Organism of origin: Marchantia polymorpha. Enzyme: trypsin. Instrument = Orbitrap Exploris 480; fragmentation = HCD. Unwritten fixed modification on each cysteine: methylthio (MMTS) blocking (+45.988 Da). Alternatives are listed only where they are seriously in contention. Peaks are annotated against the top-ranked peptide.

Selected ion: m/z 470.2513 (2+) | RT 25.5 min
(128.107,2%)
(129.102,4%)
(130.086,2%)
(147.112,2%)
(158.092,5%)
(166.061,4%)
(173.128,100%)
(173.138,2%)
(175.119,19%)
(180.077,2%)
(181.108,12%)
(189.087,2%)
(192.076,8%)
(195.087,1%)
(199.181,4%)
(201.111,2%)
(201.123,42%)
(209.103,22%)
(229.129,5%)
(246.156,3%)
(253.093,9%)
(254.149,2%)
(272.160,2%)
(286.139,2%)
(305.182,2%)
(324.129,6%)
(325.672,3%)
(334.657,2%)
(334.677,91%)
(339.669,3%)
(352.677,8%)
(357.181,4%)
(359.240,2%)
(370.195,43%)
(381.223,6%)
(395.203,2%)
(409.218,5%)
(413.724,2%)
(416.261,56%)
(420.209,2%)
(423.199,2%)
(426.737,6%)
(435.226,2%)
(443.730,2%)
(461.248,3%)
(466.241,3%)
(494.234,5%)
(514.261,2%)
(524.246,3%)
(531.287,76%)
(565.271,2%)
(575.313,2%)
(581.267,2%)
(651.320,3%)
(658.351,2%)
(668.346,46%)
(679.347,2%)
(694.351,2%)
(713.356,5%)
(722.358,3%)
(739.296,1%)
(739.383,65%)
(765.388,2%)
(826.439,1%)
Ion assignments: 175.119 y1 +R, 246.156 y2 +A, 359.240 y3 +L, 416.261 y4 +G, 531.287 y5 +D, 668.346 y6 +H, 334.677 y6(2+), 739.383 y7 +A, 370.195 y7(2+), 426.737 y8(2+) +L, 201.123 b2 +SL, 272.160 b3 +A, 409.218 b4 +H, 524.246 b5 +D, 581.267 b6 +G, 694.351 b7 +L, 765.388 b8 +A, 158.092 y1-NH3, 229.129 y2-NH3, 514.261 y5-NH3, 651.320 y6-NH3, 325.672 y6-H2O(2+), 722.358 y7-NH3, 254.149 b3-H2O, 173.128 a2, 381.223 a4, 461.248 precursor-H2O(2+), 181.108 int AH-CO, 209.103 int AH, 253.093 int HD, 286.139 int DGL, 324.129 int AHD, 423.199 int HDGL
Best candidate: SLAHDGLAR [0.99]
Calculated mass: 938.4934 Da | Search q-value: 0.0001 | Source protein: 40S ribosomal protein S12 (AXG93_1713s1080, A0A176VQY8) | Neutral mass: 938.488 Da